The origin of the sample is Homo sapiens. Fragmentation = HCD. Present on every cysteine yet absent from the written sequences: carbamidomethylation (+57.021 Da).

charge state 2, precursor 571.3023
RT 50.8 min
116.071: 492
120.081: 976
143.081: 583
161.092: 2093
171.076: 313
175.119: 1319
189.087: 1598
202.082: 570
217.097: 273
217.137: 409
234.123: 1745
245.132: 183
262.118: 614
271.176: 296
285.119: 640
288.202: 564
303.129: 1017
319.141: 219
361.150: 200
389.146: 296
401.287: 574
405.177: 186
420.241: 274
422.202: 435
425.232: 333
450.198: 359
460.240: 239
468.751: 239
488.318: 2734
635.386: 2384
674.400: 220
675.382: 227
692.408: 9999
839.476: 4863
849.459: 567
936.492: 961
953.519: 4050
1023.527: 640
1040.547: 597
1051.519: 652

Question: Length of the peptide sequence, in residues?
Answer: 10 residues long.

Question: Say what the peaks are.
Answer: y1 +R at 175.119 | y2 +L at 288.202 | y3 +L at 401.287 | y4 +S at 488.318 | y5 +F at 635.386 | y6 +G at 692.408 | y7 +F at 839.476 | y7²⁺ at 420.241 | y8 +N at 953.519 | y9 +S at 1040.547 | b2 +TS at 189.087 | b3 +N at 303.129 | b4 +F at 450.198 | y2-NH3 at 271.176 | y6-H2O at 674.400 | y6-NH3 at 675.382 | y8-NH3 at 936.492 | y8-NH3²⁺ at 468.751 | y9-NH3 at 1023.527 | b2-H2O at 171.076 | b3-H2O at 285.119 | a2 at 161.092 | a4 at 422.202 | internal-SN at 202.082 | internal-NF-CO at 234.123 | internal-NF at 262.118 | internal-NFG at 319.141 | imm(F) at 120.081

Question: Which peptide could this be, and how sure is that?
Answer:
1) TSNFGFSLLR, 99%